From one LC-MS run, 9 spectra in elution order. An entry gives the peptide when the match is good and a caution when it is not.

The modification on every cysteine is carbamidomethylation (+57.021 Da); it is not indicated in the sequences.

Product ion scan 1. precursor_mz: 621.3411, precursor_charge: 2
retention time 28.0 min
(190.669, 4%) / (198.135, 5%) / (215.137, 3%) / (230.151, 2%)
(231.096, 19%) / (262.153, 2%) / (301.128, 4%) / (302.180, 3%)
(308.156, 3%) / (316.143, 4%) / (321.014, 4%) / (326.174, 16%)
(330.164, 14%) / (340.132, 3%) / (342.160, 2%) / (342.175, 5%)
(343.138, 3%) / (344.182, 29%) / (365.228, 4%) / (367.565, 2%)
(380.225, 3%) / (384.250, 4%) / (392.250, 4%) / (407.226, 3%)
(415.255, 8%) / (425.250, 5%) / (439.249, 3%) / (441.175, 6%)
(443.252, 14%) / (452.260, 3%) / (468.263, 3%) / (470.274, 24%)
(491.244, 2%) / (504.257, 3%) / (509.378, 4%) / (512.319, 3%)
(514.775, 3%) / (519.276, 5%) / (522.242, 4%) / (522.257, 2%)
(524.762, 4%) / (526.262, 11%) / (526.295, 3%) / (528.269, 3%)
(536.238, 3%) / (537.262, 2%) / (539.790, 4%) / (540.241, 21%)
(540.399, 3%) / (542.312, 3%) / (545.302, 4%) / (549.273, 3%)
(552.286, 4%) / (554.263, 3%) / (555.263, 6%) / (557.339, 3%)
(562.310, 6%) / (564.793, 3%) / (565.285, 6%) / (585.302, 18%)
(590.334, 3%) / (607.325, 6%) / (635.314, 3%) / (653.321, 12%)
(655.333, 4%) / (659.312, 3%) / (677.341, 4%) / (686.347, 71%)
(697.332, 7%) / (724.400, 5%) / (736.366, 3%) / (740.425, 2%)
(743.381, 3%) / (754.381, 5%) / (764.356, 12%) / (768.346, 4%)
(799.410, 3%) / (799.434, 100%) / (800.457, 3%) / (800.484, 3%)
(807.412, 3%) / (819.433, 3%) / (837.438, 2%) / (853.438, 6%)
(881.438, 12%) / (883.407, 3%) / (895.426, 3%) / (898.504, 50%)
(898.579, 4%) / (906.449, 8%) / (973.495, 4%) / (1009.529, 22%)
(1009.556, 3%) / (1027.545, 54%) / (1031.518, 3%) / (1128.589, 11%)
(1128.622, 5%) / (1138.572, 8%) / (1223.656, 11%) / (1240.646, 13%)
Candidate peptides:
1. LTEVLTDSHVK, 99%
Intensity explained: 54%
Protein match: Stalled ribosome sensor GCN1 (GCN1, Q92616)
Location: 1543-1553
Taxon: Homo sapiens
Peak identities: b2 at 215.137; b3-H2O at 326.174; internal-TEV at 330.164; b3 at 344.182; y3-H2O at 365.228; a4 at 415.255; internal-TDSH at 441.175; b4 at 443.252; y4-H2O at 452.260; y4 at 470.274; y10++ at 564.793; y5 at 585.302; y6 at 686.347; y7 at 799.434; y8 at 898.504; y9-H2O at 1009.529; y9 at 1027.545; y10 at 1128.589

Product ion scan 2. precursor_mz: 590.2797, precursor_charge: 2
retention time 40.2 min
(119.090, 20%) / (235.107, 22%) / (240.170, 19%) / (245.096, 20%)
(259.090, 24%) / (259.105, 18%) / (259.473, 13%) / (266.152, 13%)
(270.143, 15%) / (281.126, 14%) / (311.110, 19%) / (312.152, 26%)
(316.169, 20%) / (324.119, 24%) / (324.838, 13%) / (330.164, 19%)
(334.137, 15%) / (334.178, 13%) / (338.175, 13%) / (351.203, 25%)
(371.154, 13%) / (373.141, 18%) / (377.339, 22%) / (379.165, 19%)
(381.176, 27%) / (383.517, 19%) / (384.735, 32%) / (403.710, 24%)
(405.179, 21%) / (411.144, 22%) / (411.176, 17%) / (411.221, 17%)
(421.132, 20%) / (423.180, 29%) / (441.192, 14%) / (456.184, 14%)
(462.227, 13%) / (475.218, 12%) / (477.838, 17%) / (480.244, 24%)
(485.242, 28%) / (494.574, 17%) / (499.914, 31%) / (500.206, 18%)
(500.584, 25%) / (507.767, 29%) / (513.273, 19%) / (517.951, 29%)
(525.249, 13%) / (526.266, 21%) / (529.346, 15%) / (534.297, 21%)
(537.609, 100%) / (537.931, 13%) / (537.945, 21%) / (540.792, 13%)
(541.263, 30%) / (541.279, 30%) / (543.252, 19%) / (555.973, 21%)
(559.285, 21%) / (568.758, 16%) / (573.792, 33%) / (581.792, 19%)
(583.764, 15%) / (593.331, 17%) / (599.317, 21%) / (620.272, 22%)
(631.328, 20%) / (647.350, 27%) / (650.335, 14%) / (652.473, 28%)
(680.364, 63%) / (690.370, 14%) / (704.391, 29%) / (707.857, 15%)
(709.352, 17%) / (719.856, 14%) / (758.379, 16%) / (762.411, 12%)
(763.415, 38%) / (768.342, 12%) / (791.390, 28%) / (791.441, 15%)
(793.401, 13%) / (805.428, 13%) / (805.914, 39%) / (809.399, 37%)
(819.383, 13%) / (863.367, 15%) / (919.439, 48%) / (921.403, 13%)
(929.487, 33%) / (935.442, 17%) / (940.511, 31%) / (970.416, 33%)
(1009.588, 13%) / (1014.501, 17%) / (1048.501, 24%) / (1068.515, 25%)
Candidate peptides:
1. [+42.0106]-AEQESLEFGK, 99%
Intensity explained: 15%
Protein match: Unconventional myosin-Id (MYO1D, O94832)
Location: 2-11
Taxon: Homo sapiens
Peak identities: y3-NH3 at 334.178; y3 at 351.203; b3 at 371.154; y4-H2O at 462.227; y4 at 480.244; b4 at 500.206; y9-NH3++ at 525.249; y5 at 593.331; y6 at 680.364; y7-H2O at 791.390; y7 at 809.399; y8-H2O at 919.439; y9-H2O at 1048.501

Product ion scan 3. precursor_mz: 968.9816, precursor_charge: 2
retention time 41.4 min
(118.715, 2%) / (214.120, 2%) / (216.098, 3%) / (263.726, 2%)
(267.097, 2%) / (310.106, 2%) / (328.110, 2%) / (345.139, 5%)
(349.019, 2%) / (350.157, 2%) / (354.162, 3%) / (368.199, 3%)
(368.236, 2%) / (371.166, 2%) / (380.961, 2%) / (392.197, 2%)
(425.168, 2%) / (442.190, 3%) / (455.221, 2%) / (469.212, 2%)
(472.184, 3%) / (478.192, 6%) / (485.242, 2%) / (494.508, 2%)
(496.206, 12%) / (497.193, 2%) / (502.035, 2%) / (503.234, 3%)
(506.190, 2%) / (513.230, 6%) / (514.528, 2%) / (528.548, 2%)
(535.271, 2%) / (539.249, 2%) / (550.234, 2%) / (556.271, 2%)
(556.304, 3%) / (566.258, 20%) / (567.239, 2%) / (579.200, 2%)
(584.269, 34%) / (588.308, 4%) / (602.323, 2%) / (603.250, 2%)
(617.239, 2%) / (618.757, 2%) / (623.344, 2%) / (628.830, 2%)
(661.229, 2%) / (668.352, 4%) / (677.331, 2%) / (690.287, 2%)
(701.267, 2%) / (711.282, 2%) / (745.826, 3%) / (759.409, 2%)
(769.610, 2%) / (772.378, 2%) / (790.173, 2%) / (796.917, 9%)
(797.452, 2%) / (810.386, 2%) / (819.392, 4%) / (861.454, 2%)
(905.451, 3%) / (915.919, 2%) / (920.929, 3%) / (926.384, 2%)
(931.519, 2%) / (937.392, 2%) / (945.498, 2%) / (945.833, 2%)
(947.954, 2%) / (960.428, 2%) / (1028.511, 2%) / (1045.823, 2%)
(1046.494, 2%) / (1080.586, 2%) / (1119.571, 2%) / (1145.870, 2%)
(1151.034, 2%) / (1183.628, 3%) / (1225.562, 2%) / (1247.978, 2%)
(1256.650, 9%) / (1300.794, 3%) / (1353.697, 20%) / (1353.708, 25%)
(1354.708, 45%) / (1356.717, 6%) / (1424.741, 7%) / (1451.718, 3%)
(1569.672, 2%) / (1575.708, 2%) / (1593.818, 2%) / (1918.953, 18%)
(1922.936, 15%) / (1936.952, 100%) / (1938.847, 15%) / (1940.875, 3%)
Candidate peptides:
1. QSEPAAPPLEVSEEQVAR, 99%
Intensity explained: 48%
Protein match: Ubiquitin-associated domain-containing protein 2 (UBAC2, Q8NBM4)
Location: 295-312
Taxon: Homo sapiens
Peak identities: b2 at 216.098; b3-NH3 at 328.110; b3 at 345.139; b4-NH3 at 425.168; b4 at 442.190; b5-NH3 at 496.206; b5 at 513.230; a6 at 556.271; b6-H2O at 566.258; b6-NH3 at 567.239; b6 at 584.269; y5 at 602.323; internal-PPLEVS at 623.344; y11++ at 628.830; y12-H2O++ at 668.352; y15++ at 796.917; y16++ at 861.454; y9-H2O at 1028.511; y9 at 1046.494; b11 at 1119.571; y11 at 1256.650; y12 at 1353.697; y13 at 1424.741; b15-NH3 at 1575.708; precursor at 1936.952

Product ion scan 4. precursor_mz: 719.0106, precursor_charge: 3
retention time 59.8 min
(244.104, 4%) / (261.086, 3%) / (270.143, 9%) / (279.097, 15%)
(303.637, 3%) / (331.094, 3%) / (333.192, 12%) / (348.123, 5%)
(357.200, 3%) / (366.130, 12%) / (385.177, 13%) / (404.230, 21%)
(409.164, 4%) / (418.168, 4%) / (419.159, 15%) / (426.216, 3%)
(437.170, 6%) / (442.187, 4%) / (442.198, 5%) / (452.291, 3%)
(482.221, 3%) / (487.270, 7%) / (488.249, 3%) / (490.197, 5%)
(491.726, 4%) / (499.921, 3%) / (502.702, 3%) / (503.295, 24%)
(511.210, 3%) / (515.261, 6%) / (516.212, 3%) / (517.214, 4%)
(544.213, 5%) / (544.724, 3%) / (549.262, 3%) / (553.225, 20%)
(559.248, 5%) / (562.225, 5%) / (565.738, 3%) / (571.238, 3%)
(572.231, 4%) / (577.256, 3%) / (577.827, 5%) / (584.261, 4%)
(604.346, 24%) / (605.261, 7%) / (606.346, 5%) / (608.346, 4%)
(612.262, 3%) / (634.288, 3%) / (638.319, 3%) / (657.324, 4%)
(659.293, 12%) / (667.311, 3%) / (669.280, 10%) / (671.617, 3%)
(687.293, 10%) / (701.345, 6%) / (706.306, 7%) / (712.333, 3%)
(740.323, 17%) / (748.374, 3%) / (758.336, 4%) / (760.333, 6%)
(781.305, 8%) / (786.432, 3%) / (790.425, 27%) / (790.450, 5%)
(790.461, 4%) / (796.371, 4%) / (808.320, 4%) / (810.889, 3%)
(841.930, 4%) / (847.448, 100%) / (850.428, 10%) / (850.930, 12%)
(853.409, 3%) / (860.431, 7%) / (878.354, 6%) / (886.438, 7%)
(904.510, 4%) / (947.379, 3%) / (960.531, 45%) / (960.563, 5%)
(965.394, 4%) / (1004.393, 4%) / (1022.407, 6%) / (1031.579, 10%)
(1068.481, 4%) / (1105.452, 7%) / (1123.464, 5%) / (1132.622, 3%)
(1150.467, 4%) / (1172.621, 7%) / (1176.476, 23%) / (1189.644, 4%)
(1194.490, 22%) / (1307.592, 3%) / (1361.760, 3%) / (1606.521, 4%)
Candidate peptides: no confident match

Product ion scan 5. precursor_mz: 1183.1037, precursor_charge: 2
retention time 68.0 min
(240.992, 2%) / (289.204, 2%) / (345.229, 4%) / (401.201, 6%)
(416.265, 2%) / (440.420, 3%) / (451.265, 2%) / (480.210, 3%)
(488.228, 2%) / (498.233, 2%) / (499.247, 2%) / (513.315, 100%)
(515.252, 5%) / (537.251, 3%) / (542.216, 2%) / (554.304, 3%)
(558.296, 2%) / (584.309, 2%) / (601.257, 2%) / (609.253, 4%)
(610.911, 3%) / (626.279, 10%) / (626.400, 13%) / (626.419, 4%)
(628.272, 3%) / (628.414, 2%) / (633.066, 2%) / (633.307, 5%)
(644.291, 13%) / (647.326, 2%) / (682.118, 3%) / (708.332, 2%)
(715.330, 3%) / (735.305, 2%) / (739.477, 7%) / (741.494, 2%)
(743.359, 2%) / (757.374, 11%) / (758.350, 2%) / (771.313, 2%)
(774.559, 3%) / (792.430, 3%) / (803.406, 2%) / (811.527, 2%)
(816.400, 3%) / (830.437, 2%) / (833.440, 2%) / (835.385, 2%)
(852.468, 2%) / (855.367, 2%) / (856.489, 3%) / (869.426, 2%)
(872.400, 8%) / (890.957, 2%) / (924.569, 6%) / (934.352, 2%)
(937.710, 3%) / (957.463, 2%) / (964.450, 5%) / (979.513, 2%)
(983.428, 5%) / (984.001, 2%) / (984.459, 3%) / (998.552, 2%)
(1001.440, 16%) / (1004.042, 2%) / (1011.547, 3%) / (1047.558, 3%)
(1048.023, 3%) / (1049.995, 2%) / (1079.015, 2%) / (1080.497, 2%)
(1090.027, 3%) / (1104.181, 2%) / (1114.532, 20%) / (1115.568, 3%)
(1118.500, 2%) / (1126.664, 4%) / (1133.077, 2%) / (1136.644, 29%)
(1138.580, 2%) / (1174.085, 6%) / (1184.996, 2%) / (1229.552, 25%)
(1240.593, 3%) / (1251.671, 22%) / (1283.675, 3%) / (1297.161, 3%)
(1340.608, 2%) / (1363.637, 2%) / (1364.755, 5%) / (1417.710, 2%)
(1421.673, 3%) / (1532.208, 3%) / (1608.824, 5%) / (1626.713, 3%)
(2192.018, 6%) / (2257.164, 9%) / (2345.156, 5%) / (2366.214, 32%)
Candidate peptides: unknown

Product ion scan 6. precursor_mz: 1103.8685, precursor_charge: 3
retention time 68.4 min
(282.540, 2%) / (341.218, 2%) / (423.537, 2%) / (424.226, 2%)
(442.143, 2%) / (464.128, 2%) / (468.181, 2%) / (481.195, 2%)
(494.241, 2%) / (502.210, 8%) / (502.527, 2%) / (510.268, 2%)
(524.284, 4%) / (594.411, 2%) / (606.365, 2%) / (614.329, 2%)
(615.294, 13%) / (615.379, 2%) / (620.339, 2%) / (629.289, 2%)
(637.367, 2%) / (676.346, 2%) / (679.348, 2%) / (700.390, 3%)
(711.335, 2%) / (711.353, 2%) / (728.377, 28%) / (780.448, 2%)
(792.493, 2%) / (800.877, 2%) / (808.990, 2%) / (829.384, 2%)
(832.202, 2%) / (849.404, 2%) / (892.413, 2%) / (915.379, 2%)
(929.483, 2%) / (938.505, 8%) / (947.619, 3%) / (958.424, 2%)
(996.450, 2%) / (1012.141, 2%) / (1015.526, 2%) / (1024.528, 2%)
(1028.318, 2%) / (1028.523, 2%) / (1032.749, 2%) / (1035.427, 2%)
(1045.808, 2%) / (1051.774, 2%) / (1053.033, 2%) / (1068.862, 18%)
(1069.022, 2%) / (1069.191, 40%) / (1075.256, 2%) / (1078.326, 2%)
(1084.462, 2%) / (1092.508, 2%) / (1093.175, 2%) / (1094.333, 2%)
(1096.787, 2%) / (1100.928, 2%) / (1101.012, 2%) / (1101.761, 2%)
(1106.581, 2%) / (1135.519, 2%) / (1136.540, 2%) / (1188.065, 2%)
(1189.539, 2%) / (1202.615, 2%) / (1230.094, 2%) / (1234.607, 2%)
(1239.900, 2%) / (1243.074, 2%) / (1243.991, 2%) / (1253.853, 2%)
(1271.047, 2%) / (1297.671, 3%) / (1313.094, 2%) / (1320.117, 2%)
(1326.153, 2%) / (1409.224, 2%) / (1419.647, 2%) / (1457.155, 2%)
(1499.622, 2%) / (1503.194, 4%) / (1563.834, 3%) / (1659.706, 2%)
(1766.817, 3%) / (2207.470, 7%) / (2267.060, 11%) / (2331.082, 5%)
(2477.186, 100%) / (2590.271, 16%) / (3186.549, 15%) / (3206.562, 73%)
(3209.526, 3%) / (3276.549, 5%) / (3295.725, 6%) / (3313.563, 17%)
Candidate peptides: unidentified

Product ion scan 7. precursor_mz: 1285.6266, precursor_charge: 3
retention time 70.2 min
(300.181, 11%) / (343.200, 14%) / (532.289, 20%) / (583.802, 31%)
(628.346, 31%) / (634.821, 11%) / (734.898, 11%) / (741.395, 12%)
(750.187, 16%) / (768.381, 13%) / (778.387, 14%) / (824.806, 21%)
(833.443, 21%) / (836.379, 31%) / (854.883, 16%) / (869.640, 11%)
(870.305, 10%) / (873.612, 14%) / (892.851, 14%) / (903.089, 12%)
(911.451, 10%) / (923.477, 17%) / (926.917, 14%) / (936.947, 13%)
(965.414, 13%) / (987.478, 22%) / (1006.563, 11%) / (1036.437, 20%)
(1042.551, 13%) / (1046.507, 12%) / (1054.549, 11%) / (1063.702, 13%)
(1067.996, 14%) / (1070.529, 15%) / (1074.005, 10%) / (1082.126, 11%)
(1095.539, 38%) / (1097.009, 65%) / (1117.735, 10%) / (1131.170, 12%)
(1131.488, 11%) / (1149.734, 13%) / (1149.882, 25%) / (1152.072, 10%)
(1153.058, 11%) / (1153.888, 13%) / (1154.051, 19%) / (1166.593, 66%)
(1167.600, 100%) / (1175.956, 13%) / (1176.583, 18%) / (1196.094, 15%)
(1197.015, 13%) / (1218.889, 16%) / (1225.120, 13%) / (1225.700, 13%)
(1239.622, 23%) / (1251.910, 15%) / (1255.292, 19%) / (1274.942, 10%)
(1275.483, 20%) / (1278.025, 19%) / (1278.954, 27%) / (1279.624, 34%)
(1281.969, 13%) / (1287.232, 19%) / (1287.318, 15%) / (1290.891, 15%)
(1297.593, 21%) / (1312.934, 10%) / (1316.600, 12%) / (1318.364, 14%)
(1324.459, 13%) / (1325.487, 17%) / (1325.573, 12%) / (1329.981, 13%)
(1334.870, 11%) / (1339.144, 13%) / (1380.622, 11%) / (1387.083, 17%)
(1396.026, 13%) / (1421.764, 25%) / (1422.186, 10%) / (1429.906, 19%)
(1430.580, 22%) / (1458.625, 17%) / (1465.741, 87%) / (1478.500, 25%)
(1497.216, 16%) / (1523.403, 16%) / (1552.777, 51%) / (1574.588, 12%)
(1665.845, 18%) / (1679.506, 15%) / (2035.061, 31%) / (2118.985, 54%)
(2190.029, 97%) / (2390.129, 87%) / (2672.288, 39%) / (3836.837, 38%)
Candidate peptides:
1. TLYEEAEEANDLSQQVANLAISPTTPGPTWPGDALR, 90%
Intensity explained: 34%
Protein match: Neurochondrin (NCDN, Q9UBB6)
Location: 427-462
Taxon: Homo sapiens
Peak identities: y11++ at 583.802; y6 at 628.346; y15-NH3++ at 768.381; y16++ at 833.443; b7 at 836.379; b8 at 965.414; b9 at 1036.437; y11 at 1166.593; precursor-H2O+++ at 1279.624; y14 at 1465.741; y15 at 1552.777; y16 at 1665.845; y20 at 2035.061; b19 at 2118.985; b20 at 2190.029; b22 at 2390.129; b25-NH3 at 2672.288

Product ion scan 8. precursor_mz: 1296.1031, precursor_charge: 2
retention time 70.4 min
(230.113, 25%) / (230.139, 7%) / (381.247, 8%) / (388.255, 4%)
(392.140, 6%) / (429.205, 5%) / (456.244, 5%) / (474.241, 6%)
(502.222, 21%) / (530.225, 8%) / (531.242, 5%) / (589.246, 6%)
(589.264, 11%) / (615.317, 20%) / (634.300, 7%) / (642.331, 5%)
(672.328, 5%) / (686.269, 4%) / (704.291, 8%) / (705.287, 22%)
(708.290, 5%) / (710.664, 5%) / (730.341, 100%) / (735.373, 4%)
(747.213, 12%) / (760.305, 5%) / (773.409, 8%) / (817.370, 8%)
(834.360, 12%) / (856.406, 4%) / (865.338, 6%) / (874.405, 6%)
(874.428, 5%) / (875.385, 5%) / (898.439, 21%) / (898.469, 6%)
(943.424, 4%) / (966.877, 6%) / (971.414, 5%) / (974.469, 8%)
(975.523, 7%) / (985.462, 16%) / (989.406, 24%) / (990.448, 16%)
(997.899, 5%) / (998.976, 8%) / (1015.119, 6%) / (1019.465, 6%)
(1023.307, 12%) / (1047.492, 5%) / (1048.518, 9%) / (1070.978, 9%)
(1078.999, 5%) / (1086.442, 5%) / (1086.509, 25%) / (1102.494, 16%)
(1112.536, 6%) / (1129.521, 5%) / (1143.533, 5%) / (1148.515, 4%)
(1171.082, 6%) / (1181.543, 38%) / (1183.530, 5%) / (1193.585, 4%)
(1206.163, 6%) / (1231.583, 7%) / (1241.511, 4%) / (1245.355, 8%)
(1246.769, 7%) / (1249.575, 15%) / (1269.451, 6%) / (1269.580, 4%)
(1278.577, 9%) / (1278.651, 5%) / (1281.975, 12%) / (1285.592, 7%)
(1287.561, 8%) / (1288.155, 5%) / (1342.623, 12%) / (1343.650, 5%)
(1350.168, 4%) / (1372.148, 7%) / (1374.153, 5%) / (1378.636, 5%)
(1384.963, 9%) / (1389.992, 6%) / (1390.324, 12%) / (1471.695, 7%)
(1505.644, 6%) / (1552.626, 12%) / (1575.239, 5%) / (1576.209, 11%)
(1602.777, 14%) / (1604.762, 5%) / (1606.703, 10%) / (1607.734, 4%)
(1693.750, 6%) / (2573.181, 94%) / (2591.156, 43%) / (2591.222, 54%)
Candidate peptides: not identified

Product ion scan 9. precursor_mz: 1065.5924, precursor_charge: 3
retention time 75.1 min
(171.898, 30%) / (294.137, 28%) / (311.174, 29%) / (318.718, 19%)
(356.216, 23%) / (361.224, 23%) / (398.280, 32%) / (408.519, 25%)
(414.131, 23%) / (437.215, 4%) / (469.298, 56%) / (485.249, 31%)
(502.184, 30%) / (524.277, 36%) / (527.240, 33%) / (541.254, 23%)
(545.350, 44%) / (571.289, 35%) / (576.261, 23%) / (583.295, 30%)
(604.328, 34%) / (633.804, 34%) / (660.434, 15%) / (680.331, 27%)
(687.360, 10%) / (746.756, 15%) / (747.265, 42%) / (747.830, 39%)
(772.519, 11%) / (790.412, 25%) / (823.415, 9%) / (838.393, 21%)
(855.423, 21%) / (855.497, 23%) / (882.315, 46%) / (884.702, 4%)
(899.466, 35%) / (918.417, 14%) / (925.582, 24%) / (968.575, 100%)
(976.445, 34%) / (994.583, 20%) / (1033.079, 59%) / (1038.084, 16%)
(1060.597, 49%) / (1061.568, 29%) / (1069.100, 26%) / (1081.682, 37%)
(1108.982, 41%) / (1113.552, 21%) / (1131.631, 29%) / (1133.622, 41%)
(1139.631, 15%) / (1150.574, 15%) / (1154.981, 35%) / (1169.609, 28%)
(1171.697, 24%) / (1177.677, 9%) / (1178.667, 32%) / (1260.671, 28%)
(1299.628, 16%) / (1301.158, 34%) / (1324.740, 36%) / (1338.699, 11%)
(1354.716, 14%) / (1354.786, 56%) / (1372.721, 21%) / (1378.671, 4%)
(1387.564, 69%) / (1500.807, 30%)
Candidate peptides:
1. LLEILCLLLNEQELQLGAAECLLIAVSR, 90%
Intensity explained: 25%
Protein match: Exportin-5 (XPO5, Q9HAV4)
Location: 250-277
Taxon: Homo sapiens
Peak identities: b3 at 356.216; y3 at 361.224; b4 at 469.298; y5 at 545.350; b7 at 855.497; b8 at 968.575; y9 at 1060.597; b9 at 1081.682; y10 at 1131.631; b10-NH3 at 1178.667; b11 at 1324.740; y24-H2O++ at 1354.716; y14 at 1500.807

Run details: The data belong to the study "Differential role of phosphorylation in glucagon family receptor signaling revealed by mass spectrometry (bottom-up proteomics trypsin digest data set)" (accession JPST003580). Organism(s): Homo sapiens. Experimental condition: strain: FreeStyle 293-F; material: cells; treatment: vehicle (DMSO); time: 10 min. Protease used: trypsin.